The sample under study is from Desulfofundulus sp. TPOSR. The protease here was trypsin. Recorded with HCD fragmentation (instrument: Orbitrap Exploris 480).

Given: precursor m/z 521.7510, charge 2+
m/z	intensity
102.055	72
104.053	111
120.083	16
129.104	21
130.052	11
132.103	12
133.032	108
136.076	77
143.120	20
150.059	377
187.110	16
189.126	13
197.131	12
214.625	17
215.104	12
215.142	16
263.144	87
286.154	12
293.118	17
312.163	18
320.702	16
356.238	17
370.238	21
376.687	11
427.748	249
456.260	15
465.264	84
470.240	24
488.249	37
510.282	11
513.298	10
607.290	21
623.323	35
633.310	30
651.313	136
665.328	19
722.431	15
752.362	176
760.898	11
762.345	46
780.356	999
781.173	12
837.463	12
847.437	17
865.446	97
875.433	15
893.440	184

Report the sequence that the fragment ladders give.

Precursor at m/z 521.7510 and 2+, hence neutral mass 1041.487 Da.

b series read N-terminus first; origin at a proton (1.007):
b2 286.154: +285.147 = tentatively E + R, or V + W, order unknown
b4 488.249: +202.095 = tentatively A + M, or C + V, or T + T, order unknown
b5 651.313: +163.064 = Y
b6 780.356: +129.043 = E
b7 893.440: +113.084 = L/I
Difference between MH+ less water and the last b ion: 131.04 = M

These singly charged ions give only part of the sequence: [gap 285.147][gap 202.095]YELM. Any L could be I.

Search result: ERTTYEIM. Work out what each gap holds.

ER weighs 285.144, for the gap of 285.147.
TT weighs 202.095, for the gap of 202.095.
Total: 1041.480 Da calculated, 1041.487 Da from the precursor.

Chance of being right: 0.99
Peak assignments:
102.055	a1
104.053	immonium M
136.076	immonium Y
150.059	y1
263.144	y2
286.154	b2
470.240	b4-H2O
488.249	b4
623.323	a5
651.313	b5
752.362	a6
762.345	b6-H2O
780.356	b6
865.446	a7
875.433	b7-H2O
893.440	b7